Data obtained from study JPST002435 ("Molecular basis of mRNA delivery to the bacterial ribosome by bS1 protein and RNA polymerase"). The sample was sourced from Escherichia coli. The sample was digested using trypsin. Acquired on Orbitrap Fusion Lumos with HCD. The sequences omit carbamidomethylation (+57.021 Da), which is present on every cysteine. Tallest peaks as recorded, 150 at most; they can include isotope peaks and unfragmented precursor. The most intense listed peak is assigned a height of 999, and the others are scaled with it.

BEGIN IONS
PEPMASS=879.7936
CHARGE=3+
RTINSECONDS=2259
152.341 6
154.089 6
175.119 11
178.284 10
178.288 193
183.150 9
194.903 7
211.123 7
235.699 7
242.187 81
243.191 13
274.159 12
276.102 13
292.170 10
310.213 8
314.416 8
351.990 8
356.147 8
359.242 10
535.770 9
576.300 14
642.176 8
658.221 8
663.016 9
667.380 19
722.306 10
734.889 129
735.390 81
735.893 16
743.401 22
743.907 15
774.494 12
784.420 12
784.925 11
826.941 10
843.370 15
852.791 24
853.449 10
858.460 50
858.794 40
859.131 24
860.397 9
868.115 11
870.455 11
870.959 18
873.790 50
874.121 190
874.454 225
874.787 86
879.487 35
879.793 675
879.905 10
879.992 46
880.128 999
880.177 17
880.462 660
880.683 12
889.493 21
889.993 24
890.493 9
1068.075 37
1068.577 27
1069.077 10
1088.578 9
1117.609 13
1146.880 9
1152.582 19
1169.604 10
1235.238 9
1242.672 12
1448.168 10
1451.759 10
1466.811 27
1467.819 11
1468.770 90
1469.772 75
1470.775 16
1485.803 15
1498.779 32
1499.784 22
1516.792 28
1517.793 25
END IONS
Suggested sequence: QM(+15.99)QVGGKDPLVPEEN(-17.03)DKTTVIALR
Confidence: 0.35
Other possibilities: none
Peak labels:
| m/z | ion |
|---|---|
| 175.119 | y1+ |
| 276.102 | b2+ |
| 310.213 | int(PLV) |
| 356.147 | int(PEE) |
| 359.242 | y3+ |
| 535.770 | b10++ |
| 576.300 | b11-H2O++ |
| 734.889 | y13++ |
| 735.390 | y13++ isotope |
| 735.893 | y13++ 2nd isotope |
| 784.420 | y14++ |
| 784.925 | y14++ isotope |
| 843.370 | b8-NH3+ |
| 858.460 | precursor-CH4SO+++ |
| 858.794 | precursor-CH4SO+++ isotope |
| 859.131 | precursor-CH4SO+++ 2nd isotope |
| 860.397 | b8+ |
| 873.790 | precursor-H2O+++ |
| 874.121 | precursor-NH3+++ |
| 874.454 | precursor-NH3+++ isotope |
| 874.787 | precursor-NH3+++ 2nd isotope |
| 879.793 | precursor+++ |
| 880.128 | precursor+++ isotope |
| 880.462 | precursor+++ 2nd isotope |
| 889.493 | y16++ |
| 889.993 | y16++ isotope |
| 890.493 | y16++ 2nd isotope |
| 1068.075 | y20++ |
| 1068.577 | y20++ isotope |
| 1069.077 | y20++ 2nd isotope |
| 1117.609 | y21++ |
| 1152.582 | b11-NH3+ |
| 1169.604 | b11+ |
| 1242.672 | y11+ |
| 1468.770 | y13+ |
| 1469.772 | y13+ isotope |
| 1470.775 | y13+ 2nd isotope |